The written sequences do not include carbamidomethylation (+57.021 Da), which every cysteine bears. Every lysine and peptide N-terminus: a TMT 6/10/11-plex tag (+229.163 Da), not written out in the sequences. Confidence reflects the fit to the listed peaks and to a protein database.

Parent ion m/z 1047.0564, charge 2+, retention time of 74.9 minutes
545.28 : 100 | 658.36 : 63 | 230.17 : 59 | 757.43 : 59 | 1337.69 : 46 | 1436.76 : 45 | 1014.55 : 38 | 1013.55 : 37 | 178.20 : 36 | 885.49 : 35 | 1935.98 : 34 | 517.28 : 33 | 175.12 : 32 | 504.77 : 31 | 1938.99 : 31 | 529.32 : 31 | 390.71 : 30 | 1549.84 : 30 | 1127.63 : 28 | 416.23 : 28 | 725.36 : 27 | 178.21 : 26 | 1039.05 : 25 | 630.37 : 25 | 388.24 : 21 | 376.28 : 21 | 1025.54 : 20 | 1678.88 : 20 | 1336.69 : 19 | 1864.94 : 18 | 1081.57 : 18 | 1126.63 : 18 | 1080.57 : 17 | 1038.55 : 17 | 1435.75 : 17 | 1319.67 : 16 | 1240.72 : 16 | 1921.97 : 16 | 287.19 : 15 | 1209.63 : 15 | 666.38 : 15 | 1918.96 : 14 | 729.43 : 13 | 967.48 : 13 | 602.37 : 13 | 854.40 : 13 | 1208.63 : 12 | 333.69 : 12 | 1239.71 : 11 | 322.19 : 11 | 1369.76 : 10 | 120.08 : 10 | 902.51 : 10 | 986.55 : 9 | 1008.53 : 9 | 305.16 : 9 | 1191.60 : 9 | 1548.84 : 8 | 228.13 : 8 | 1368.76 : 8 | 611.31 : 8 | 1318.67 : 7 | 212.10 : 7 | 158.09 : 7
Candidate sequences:
1. GEEIVQQLIENSTTFR | 99%
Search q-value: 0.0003
Source protein: tRNA (adenine(58)-N(1))-methyltransferase non-catalytic subunit TRM6 (Trmt6, Q8CE96)
Species: Mus musculus
Precursor neutral mass: 2092.098 Da
Stretches of unproven order: S12-T14
Identified fragments: 120.08 = Imm-F, 158.09 = y1-NH3, 175.12 = y1, 228.13 = internal VQ, 230.17 = whole tag, 287.19 = b1, 305.16 = y2-NH3, 322.19 = y2, 388.24 = a2, 416.23 = b2, 517.28 = a3, 545.28 = b3, 611.31 = y5, 630.37 = a4, 658.36 = b4, 725.36 = y6, 729.43 = a5, 757.43 = b5, 854.40 = y7, 885.49 = b6, 967.48 = y8, 1013.55 = b7, 1014.55 = b7 M+1, 1038.55 = p-NH3²⁺, 1039.05 = p-NH3²⁺ M+1, 1080.57 = y9, 1081.57 = y9 M+1, 1126.63 = b8, 1191.60 = y10-NH3, 1208.63 = y10, 1209.63 = y10 M+1, 1239.71 = b9, 1240.72 = b9 M+1, 1318.67 = y11-H2O, 1319.67 = y11-NH3, 1336.69 = y11, 1368.76 = b10, 1369.76 = b10 M+1, 1435.75 = y12, 1548.84 = y13

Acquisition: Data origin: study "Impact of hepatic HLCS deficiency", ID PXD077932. organism=Mus musculus. Conditions of this sample: run type: fraction series; material: liver; genotype: Hlcs floxed; time: 24 h fasted; tmt mix: eGFP-injected control and iCre-injected Hlcs liver knockout; fraction: 8. Protein digestion was performed with trypsin. Mass spectrometer: Orbitrap Fusion Lumos. Fragmentation method: HCD.